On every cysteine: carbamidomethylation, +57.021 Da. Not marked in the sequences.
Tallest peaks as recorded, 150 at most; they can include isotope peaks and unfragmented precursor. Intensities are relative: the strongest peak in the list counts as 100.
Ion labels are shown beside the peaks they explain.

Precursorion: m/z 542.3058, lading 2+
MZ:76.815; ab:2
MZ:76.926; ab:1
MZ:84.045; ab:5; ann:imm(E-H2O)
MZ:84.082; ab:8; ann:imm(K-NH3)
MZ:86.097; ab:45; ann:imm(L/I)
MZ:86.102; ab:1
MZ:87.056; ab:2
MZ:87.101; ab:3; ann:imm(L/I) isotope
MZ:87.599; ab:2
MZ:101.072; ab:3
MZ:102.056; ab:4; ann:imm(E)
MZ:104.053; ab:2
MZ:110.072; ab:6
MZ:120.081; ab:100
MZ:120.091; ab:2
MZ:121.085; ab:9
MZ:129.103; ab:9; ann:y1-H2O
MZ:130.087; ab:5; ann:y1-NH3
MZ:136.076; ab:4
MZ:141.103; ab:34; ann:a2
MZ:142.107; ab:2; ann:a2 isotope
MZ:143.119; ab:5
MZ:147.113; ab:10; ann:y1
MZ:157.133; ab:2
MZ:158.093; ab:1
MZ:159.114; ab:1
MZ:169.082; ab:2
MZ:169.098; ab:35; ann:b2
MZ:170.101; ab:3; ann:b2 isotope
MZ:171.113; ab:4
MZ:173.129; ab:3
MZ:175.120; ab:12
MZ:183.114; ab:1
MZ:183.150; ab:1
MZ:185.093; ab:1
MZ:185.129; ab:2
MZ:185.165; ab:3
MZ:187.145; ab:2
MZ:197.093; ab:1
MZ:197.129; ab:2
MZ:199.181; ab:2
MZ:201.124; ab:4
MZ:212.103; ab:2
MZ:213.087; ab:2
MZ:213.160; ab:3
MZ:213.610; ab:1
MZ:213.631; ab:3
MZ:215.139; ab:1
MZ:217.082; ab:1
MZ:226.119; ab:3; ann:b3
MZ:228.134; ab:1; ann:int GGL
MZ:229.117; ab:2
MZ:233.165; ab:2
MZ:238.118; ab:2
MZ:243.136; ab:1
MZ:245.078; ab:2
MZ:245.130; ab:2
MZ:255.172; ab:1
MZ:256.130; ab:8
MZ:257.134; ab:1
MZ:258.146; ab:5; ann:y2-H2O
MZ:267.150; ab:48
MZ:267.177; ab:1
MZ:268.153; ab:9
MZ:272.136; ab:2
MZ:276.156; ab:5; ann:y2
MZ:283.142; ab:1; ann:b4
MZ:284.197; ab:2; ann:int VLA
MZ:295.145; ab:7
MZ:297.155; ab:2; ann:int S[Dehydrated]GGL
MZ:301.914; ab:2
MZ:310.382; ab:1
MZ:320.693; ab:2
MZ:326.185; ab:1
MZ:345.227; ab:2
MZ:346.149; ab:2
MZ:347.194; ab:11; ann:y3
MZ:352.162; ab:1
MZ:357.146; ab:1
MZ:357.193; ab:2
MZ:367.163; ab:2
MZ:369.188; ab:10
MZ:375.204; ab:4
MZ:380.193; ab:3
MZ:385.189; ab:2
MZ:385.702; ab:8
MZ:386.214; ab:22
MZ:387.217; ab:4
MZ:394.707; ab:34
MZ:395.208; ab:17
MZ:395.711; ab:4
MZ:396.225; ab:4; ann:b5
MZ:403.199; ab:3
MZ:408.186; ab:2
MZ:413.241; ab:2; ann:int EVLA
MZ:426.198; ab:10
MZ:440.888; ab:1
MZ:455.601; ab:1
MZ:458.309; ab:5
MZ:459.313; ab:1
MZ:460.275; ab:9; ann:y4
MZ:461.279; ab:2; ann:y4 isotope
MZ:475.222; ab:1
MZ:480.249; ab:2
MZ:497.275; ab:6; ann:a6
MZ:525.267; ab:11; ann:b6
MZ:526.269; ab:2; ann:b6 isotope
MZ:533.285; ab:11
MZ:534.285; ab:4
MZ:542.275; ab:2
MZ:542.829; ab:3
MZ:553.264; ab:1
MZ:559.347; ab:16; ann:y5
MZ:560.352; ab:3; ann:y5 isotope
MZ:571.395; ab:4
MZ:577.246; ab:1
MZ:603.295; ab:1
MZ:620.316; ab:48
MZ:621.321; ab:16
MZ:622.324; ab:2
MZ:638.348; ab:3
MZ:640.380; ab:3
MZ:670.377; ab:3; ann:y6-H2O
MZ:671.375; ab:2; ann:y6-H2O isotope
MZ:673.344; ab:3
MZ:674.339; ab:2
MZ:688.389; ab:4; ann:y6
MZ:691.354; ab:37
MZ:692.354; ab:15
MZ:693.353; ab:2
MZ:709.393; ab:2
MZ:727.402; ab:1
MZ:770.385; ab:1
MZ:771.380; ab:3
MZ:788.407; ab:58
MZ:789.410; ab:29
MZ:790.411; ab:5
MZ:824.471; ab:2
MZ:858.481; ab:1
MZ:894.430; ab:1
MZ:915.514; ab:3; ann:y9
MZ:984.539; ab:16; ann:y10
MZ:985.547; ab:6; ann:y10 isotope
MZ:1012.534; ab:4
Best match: VS[Dehydrated]GGLEVLAEK, 0.90
Modifications: dehydration on S2 | Precursor mass error: -0.1 ppm | Intensity explained: 29% | Bonds covered: 10 of 10 | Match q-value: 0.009 | Stretches of unproven order: none

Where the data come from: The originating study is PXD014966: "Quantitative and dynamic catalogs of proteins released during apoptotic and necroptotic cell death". Derived from Homo sapiens. Sample conditions: time: 7 h; method: label-free. Enzyme: trypsin. The technique used to fragment the peptides was HCD.